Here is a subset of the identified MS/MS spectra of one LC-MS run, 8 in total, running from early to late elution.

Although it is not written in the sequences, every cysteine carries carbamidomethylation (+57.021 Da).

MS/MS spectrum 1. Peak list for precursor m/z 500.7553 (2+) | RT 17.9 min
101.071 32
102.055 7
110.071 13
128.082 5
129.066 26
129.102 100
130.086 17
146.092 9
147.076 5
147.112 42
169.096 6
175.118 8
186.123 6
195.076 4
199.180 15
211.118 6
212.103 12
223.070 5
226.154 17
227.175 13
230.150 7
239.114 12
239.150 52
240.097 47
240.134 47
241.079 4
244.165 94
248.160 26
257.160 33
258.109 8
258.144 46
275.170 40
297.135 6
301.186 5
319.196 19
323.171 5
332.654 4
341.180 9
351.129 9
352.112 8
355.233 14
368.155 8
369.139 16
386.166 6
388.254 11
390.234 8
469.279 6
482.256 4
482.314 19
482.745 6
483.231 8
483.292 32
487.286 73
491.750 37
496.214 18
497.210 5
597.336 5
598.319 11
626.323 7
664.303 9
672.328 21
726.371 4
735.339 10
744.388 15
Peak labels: 147.11 y1 +K, 248.16 y2 +T, 319.20 y3 +A, 390.23 y4 +A, 487.29 y5 +P, 744.39 y7 +EQ, 386.17 b3 +QQE, 129.10 y1-H2O, 130.09 y1-NH3, 230.15 y2-H2O, 301.19 y3-H2O, 469.28 y5-H2O, 597.34 y6-H2O, 598.32 y6-NH3, 726.37 y7-H2O, 239.11 b2-H2O, 240.10 b2-NH3, 368.16 b3-H2O, 369.14 b3-NH3, 496.21 b4-H2O, 664.30 b6-H2O, 735.34 b7-H2O, 101.07 a1, 491.75 precursor-H2O^2, 240.13 internal PAA, 341.18 internal PAAT, 102.06 E immonium
Best candidate: QQEQPAATK 99%
Calculated mass: 999.4985 Da

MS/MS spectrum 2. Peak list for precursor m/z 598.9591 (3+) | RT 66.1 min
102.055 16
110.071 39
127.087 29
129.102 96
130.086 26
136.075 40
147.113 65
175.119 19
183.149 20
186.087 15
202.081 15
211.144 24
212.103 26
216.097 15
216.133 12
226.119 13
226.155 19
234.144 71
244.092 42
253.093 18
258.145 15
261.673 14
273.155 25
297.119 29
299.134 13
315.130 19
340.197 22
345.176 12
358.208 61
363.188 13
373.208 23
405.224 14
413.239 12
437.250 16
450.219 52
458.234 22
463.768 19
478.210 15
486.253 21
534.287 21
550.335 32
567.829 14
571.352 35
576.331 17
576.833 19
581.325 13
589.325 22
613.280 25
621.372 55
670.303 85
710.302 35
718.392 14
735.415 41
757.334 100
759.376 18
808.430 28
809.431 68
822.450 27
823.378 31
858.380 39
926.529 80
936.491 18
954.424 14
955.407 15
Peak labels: 147.11 y1 +K, 234.14 y2 +S, 363.19 y3 +E, 450.22 y4 +S, 613.28 y5 +Y, 670.30 y6 +G, 757.33 y7 +S, 858.38 y8 +T, 226.16 b2 +KP, 340.20 b3 +N, 437.25 b4 +P, 550.34 b5 +L, 621.37 b6 +A, 735.42 b7 +N, 822.45 b8 +S, 936.49 b9 +N, 129.10 y1-H2O, 130.09 y1-NH3, 216.13 y2-H2O, 345.18 y3-H2O, 954.42 y9-H2O, 955.41 y9-NH3, 718.39 b7-NH3, 183.15 internal PL-CO, 186.09 internal AN, 202.08 internal NS, 211.14 internal PL, 212.10 internal PN, 216.10 internal NT, 102.06 E immonium, 136.08 Y immonium
Best candidate: KPNPLANSNTSGYSESK via the M+1 peak 90%
Calculated mass: 1792.8592 Da

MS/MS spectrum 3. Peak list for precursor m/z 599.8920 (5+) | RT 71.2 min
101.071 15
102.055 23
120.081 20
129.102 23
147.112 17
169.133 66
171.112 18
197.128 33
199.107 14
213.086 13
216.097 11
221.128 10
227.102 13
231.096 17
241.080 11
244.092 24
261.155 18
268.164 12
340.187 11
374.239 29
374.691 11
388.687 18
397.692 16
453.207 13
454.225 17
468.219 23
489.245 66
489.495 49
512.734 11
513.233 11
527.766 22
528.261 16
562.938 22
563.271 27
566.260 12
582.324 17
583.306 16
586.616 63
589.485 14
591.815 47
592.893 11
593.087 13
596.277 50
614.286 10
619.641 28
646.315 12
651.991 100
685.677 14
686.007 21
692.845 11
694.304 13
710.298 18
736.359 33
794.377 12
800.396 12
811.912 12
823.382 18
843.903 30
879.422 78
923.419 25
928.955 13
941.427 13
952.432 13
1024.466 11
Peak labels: 527.77 y9^2, 591.82 y10^2 +K, 692.85 y12^2 +SD, 736.36 y13^2 +S, 800.40 y14^2 +Q, 843.90 y15^2 +S, 562.94 y15^3, 879.42 y16^2 +A, 586.62 y16^3, 928.96 y17^2 +V, 619.64 y17^3, 651.99 y18^3 +P, 685.68 y19^3 +T, 614.29 b5, 941.43 b8 +PTE, 583.31 y10-NH3^2, 241.08 b2-H2O, 468.22 b4-H2O, 596.28 b5-H2O, 794.38 b7-H2O, 397.69 b7-H2O^2, 923.42 b8-H2O, 1024.47 b9-H2O, 512.73 b9-H2O^2, 513.23 b9-NH3^2, 646.32 b12-H2O^2, 102.06 a1, 231.10 a2, 169.13 internal PV-CO, 171.11 internal VA, 197.13 internal PV, 199.11 internal PT, 213.09 internal DP, 216.10 internal SQ, 227.10 internal PE, 268.16 internal PVA, 101.07 Q immonium, 563.27 y15^3+i, 686.01 y19^3+i
Best candidate: EEARQPTETPVASQSSDKPSRDPETPR 90%
Calculated mass: 2994.4279 Da

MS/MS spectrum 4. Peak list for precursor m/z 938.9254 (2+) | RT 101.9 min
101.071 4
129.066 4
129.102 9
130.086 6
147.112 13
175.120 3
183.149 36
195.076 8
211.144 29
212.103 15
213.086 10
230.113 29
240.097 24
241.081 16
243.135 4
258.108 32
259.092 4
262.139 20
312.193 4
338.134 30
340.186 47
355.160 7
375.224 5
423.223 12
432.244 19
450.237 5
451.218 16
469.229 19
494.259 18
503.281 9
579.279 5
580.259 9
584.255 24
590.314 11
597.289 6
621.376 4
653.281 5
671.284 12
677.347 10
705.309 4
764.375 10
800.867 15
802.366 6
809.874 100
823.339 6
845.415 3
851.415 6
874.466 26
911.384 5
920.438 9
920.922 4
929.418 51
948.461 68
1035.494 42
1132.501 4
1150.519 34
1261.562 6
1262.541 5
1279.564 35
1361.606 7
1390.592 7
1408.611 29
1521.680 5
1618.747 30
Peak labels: 147.11 y1 +K, 262.14 y2 +D, 375.22 y3 +L, 432.24 y4 +G, 503.28 y5 +A, 590.31 y6 +S, 677.35 y7 +S, 764.38 y8 +S, 851.42 y9 +S, 948.46 y10 +P, 1035.49 y11 +S, 1150.52 y12 +D, 1279.56 y13 +E, 1408.61 y14 +E, 1521.68 y15 +L, 1618.75 y16 +P, 809.87 y16^2, 258.11 b2 +QE, 355.16 b3 +P, 597.29 b5 +LE, 129.10 y1-H2O, 130.09 y1-NH3, 1132.50 y12-H2O, 1261.56 y13-H2O, 1262.54 y13-NH3, 1390.59 y14-H2O, 800.87 y16-H2O^2, 240.10 b2-H2O, 241.08 b2-NH3, 338.13 b3-NH3, 450.24 b4-H2O, 451.22 b4-NH3, 579.28 b5-H2O, 580.26 b5-NH3, 823.34 b7-H2O, 101.07 a1, 230.11 a2, 929.42 precursor-H2O^2, 129.07 internal AG, 183.15 internal PL-CO, 211.14 internal PL, 243.14 internal LE, 259.09 internal EE, 340.19 internal EPL, 469.23 internal EPLE, 584.26 internal PLEED, 671.28 internal PLEEDS
Best candidate: QEPLEEDSPSSSSAGLDK via the M+1 peak 90%
Calculated mass: 1874.8381 Da

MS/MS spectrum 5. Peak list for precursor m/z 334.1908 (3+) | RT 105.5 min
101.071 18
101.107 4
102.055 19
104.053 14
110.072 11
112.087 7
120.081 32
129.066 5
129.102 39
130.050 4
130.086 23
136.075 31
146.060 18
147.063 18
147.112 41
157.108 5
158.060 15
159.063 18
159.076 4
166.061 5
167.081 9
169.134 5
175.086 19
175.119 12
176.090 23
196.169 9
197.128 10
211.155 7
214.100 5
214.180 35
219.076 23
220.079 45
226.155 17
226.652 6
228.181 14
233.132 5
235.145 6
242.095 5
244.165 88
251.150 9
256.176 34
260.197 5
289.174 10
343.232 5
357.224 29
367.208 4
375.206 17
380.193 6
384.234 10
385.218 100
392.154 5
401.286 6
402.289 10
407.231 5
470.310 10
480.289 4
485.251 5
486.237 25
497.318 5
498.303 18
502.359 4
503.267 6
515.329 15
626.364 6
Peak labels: 147.11 y1 +K, 244.17 y2 +P, 375.21 y3 +M, 503.27 y4 +Q, 256.18 b2 +RV, 385.22 b3 +E, 498.30 b4 +I, 626.36 b5 +Q, 129.10 y1-H2O, 130.09 y1-NH3, 226.16 y2-H2O, 485.25 y4-H2O, 486.24 y4-NH3, 120.08 b2-NH3^2, 367.21 b3-H2O, 480.29 b4-H2O, 228.18 a2, 357.22 a3, 470.31 a4, 101.07 Q immonium, 101.11 K immonium, 102.06 E immonium, 104.05 M immonium, 112.09 R-NH3 immonium
Best candidate: RVEIQMPK 99%
Calculated mass: 999.5535 Da

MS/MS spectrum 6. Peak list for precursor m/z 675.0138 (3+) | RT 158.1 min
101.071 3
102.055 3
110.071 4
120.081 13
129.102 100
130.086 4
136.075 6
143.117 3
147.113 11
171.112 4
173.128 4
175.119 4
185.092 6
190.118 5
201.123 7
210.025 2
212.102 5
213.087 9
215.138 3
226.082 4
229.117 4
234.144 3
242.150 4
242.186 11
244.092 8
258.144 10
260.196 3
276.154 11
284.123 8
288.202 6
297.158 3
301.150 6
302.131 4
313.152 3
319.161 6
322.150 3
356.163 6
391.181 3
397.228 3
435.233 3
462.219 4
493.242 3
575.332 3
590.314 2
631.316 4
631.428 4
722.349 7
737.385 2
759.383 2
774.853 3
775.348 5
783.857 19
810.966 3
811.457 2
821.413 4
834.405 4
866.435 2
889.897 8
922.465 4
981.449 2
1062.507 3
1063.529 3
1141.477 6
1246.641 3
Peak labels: 147.11 y1 +K, 493.24 y4 +SCV, 722.35 y6 +TQ, 821.41 y7 +V, 922.47 y8 +T, 1246.64 y11 +PQV, 244.09 b2 +EN, 129.10 y1-H2O, 130.09 y1-NH3, 226.08 b2-H2O, 759.38 b7-H2O, 102.06 a1, 101.07 Q immonium, 110.07 H immonium
Best candidate: ENVPSHLPQVTVTQSCVK 90%
Calculated mass: 2022.0204 Da

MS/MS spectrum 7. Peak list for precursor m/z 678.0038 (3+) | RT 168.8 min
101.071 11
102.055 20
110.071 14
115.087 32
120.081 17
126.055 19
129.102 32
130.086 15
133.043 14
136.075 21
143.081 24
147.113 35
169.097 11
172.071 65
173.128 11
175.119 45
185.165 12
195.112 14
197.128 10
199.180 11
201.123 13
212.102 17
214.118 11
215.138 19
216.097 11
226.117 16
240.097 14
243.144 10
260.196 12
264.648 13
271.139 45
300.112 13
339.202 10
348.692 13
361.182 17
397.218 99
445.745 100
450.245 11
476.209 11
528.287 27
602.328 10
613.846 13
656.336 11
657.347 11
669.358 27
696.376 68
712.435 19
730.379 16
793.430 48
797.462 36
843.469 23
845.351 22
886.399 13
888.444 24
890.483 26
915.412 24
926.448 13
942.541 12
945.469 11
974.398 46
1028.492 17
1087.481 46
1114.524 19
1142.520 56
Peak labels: 175.12 y1 +R, 528.29 y5, 264.65 y5^2, 696.38 y7 +PA, 348.69 y7^2, 793.43 y8 +P, 397.22 y8^2, 890.48 y9 +P, 445.75 y9^2, 888.44 y17^2, 945.47 y18^2 +N, 143.08 b1 +[Carbamyl]-V, 657.35 b5, 926.45 b8 +PGD, 1142.52 b10 +SE, 240.10 b2-NH3, 115.09 a1, 1114.52 a10, 169.10 internal PA, 195.11 internal PP, 212.10 internal NP, 226.12 internal APG, 101.07 Q immonium, 102.06 E immonium, 120.08 F immonium
Best candidate: [Carbamyl]-VNPFRPGDSEPPPAPGAQR 99%
Calculated mass: 2030.9922 Da

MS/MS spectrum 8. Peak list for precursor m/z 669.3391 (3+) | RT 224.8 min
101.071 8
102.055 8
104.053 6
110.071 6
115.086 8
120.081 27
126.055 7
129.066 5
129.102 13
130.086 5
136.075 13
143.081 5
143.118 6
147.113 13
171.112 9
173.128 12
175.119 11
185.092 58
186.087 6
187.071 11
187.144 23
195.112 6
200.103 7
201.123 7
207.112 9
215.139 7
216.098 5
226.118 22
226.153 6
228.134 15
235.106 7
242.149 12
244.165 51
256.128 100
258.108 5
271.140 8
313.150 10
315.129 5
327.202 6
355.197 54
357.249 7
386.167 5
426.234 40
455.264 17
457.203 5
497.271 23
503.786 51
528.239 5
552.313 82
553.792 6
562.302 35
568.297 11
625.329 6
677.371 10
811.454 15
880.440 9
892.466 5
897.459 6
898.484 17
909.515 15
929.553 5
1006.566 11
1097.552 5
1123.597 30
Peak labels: 147.11 y1 +K, 244.17 y2 +P, 357.25 y3 +L, 811.45 y7, 898.48 y8 +S, 1123.60 y10 +PQ, 562.30 y10^2, 186.09 b2 +[Carbamyl]-AA, 129.10 y1-H2O, 130.09 y1-NH3, 226.15 y2-H2O, 553.79 y10-NH3^2, 101.07 Q immonium, 102.06 E immonium
Best candidate: [Carbamyl]-AAAVAAAGAGEPQSPDELLPK 90%
Calculated mass: 2005.0116 Da

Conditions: Taxon: Homo sapiens. Sample conditions: material: cell line; strain: PEO4. Protein cleavage by trypsin. Fragmentation technique: HCD.